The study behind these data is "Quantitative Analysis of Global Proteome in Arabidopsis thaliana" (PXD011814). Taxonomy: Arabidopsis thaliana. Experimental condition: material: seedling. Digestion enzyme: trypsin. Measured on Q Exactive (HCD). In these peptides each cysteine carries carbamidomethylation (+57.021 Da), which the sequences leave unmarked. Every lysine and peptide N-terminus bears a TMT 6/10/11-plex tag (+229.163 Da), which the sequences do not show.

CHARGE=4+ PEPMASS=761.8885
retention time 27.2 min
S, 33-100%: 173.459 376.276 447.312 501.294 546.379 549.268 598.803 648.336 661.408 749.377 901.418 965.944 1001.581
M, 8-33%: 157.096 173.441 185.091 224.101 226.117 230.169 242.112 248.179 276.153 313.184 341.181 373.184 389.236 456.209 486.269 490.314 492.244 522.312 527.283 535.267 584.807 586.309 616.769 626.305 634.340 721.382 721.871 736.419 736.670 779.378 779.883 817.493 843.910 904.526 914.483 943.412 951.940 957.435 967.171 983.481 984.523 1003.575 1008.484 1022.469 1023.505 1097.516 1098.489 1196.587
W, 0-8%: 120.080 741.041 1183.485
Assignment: NNAGYPHNVVFDEDEIPSGVDVAK (confident)
Monoisotopic mass: 3043.5293 Da; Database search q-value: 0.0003
Matched peaks: 120.080: immonium F | 157.096: GV internal | 185.091: PS internal | 224.101: PSG-H2O internal | 230.169: tag ion | 242.112: PSG internal | 313.184: NVV internal | 341.181: PSGV internal | 376.276: y1 | 447.312: y2 | 456.209: PSGVD internal | 492.244: b7²⁺ | 501.294: y8²⁺ | 546.379: y3 | 549.268: b8²⁺ | 586.309: b4 | 598.803: b9²⁺ | 648.336: b10²⁺ | 661.408: y4 | 721.382: a5 | 721.871: b11²⁺ | 749.377: b5 | 779.378: b12²⁺ | 779.883: b12²⁺ iso1 | 817.493: y6 | 843.910: b13²⁺ | 901.418: b14²⁺ | 904.526: y7 | 957.435: b15-NH3²⁺ | 965.944: b15²⁺ | 983.481: b7 | 1001.581: y8 | 1022.469: b16²⁺ | 1097.516: b8 | 1196.587: b9